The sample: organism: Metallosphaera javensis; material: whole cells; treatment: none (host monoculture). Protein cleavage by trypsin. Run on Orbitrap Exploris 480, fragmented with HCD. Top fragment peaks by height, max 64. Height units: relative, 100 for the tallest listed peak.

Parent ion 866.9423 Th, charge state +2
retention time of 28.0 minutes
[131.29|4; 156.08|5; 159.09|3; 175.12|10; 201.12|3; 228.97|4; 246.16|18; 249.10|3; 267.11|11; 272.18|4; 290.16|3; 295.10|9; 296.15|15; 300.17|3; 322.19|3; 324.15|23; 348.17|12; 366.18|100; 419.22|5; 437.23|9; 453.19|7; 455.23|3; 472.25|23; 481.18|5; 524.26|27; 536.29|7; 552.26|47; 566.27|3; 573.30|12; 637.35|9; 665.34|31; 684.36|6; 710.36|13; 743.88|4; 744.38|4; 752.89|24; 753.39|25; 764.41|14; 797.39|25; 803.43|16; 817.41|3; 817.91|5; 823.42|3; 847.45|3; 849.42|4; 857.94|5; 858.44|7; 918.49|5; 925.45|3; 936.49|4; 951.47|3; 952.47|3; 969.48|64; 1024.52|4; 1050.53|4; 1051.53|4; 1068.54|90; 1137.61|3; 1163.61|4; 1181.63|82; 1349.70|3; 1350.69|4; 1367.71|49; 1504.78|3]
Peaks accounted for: none made
Proposed peptide: no reliable match
Observed mass: 1731.870 Da